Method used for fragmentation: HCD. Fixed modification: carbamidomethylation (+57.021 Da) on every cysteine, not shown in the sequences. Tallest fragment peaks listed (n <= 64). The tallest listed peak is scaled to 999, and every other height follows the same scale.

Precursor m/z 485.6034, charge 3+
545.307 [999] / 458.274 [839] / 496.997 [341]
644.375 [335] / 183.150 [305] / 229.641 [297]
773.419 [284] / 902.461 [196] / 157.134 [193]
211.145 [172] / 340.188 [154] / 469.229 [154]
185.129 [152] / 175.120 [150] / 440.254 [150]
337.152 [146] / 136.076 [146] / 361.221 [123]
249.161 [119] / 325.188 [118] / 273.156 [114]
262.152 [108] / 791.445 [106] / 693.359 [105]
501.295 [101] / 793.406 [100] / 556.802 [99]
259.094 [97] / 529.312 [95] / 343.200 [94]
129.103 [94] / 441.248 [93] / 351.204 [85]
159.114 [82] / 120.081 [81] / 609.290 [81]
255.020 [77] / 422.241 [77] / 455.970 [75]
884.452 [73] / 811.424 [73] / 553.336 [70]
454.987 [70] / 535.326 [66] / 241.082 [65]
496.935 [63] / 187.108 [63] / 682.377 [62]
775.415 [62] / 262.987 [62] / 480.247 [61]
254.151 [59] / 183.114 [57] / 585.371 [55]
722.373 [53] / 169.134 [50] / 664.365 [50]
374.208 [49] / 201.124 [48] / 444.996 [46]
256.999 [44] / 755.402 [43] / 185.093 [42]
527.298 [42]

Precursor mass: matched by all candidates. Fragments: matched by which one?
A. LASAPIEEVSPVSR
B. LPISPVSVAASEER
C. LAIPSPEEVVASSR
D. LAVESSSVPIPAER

A, i.e. LASAPIEEVSPVSR. Matched ions (b and y): 17 for A, 2 for B, 4 for C and 4 for D.

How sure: almost certain, 99%
Peaks accounted for: 157.13 (a2), 159.11 (int VS-CO), 175.12 (y1), 183.15 (int PI-CO), 185.09 (int SP), 185.13 (b2), 187.11 (int VS), 211.15 (int PI), 229.64 (y4^2+), 241.08 (int EE-H2O), 254.15 (b3-H2O), 259.09 (int EE), 262.15 (y2), 273.16 (y5^2+), 325.19 (b4-H2O), 340.19 (int PIE), 343.20 (b4), 361.22 (y3), 422.24 (b5-H2O), 440.25 (b5), 441.25 (y4-NH3), 458.27 (y4), 469.23 (int PIEE), 527.30 (y5-H2O), 535.33 (b6-H2O), 545.31 (y5), 553.34 (b6), 556.80 (y10^2+), 644.38 (y6), 664.37 (b7-H2O), 682.38 (b7), 755.40 (y7-H2O), 773.42 (y7), 793.41 (b8-H2O), 811.42 (b8), 884.45 (y8-H2O), 902.46 (y8)